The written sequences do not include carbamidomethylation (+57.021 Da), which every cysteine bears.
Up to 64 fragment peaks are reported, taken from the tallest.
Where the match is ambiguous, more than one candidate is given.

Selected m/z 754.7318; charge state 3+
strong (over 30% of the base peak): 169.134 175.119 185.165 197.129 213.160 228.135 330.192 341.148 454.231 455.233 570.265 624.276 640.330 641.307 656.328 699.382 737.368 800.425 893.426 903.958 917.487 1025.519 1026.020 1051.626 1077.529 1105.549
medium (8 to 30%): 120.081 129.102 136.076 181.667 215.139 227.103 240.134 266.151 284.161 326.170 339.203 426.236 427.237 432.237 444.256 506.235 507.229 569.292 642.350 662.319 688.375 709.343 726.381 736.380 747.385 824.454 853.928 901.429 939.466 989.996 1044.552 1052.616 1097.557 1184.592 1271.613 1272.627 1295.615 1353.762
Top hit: IVATATSGADPVIMLTGPTPATR plus a sodium ion in place of a proton (+21.982 Da), site not determined
How sure: fairly confident, 90%
Taxon: Mycobacterium tuberculosis
Explained peaks: 175.119 is y_1+, 185.165 is a_2+, 213.160 is b_2+, 444.256 is y_4+, 642.350 is y_6+, 699.382 is y_7+, 737.368 is y_14-NH3++, 800.425 is y_8+, 903.958 is y_18++, 939.466 is y_19++, 989.996 is y_20++, 1025.519 is y_21++, 1026.020 is y_21++ M+1, 1044.552 is y_10+, 1105.549 is b_12+, 1353.762 is y_13+

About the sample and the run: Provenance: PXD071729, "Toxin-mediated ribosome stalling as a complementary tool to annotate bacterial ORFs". Derived from Mycobacterium tuberculosis H37Rv. Protein digestion was performed with trypsin. Data were collected on Orbitrap Eclipse.